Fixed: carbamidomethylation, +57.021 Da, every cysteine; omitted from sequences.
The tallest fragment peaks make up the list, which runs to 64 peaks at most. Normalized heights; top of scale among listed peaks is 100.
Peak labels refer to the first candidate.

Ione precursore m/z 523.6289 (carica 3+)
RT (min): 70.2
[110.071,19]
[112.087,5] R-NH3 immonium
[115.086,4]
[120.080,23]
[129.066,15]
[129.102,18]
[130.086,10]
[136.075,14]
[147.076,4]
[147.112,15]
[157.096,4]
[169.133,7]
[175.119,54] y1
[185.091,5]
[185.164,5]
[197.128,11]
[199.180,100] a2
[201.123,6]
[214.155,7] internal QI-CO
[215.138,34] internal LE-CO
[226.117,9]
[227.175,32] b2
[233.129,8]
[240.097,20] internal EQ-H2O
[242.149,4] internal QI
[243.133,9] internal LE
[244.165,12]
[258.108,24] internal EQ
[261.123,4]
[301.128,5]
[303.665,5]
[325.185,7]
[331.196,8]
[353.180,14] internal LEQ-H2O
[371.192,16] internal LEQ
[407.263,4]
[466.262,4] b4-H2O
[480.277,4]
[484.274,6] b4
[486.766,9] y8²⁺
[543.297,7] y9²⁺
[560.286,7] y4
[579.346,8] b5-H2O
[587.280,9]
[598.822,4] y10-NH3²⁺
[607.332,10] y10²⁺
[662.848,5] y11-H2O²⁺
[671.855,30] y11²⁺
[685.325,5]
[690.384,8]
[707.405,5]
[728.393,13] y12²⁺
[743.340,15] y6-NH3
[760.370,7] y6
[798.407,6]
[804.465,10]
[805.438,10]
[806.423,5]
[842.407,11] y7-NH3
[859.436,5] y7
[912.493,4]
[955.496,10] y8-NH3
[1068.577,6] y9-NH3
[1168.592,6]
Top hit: LLEQILVAENRDR
Match probability: 0.99
PTMs: none
Elemental formula: C67H117N21O22
Theoretical neutral mass: 1567.8682 Da
Precursor error: -2.1 ppm
Explained intensity: 62%
Backbone bonds with an ion: 9 of 12
Protein's organism: Homo sapiens
Precursor neutral mass: 1567.865 Da
Order not fixed by the main ion series: A8-E9, N10-D12

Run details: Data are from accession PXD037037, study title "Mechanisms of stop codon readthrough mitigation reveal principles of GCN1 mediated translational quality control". Species in the dataset: Caenorhabditis elegans and Homo sapiens. The peptides come from proteins digested with trypsin. Recorded with HCD fragmentation (instrument: Q Exactive HF).